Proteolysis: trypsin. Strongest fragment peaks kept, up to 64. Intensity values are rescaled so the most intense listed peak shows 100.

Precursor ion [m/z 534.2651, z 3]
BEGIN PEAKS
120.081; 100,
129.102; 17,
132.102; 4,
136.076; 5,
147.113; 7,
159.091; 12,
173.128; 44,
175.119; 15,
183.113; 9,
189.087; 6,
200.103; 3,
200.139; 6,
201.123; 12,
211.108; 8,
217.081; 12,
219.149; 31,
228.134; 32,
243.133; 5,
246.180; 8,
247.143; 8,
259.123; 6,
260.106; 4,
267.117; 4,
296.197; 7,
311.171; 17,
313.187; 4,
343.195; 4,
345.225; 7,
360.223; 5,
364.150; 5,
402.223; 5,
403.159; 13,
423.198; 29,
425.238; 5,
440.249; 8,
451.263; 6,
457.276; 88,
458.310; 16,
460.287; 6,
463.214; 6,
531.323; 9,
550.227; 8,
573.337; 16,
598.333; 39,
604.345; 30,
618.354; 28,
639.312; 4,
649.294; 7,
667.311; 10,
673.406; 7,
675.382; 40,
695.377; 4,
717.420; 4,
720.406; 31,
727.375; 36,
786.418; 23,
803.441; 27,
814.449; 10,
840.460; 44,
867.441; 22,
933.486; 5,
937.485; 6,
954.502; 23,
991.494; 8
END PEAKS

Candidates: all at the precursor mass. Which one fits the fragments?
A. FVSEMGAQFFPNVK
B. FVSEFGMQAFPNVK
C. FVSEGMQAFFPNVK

(B)
Matched fragment ions of the b and y series: 7 for A, 12 for B and 7 for C.

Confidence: 0.99
Explained peaks:
mz,ion
120.081,imm(F)
129.102,y1-H2O
147.113,y1
189.087,SE-CO internal
200.103,QA internal
217.081,SE internal
219.149,a2
246.180,y2
247.143,b2
260.106,MQ internal
311.171,PNV internal
343.195,y3-NH3
360.223,y3
364.150,SEF internal
402.223,y7++
440.249,y4-NH3
457.276,y4
463.214,b4
604.345,y5
639.312,a6
649.294,b6-H2O
667.311,b6
675.382,y6
786.418,y7-NH3
803.441,y7
991.494,y9
Probable co-eluting peptide: LNLEFLYR, charge 2, m/z 534.30; its peaks: y1 175.119, b2 228.134, y3 451.263, y4 598.333, y5 727.375, y6 840.460, y7 954.502